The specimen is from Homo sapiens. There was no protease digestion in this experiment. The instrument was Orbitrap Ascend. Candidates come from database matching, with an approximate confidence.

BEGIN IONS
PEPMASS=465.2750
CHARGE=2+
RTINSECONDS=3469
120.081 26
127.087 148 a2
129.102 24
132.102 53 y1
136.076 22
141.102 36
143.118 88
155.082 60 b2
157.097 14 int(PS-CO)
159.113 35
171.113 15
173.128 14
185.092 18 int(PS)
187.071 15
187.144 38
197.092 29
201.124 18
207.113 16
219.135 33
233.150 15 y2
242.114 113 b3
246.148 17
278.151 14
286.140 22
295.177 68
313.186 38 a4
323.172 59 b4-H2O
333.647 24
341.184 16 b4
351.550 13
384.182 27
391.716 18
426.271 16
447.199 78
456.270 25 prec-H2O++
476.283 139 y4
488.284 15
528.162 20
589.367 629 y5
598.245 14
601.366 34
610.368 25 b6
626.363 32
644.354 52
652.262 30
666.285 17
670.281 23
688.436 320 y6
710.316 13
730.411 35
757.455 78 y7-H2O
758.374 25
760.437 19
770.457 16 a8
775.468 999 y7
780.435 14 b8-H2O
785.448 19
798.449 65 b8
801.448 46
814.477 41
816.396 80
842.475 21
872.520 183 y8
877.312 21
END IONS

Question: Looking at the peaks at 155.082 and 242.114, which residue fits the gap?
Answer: The difference is 87.032, which corresponds to serine (S), residue mass 87.032.

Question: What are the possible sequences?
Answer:
#1 GPSVLRSTL (0.99)

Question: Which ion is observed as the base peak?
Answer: The ion observed at m/z 775.468 is y7. It represents the last 7 residues (SVLRSTL), charge 1+.

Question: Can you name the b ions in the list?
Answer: b2, b3, b4, b6 and b8.

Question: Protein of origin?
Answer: Nuclear receptor corepressor 1 (NCOR1, O75376), residues 1455 to 1463.

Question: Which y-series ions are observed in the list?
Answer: y1, y2, y4, y5, y6, y7 and y8.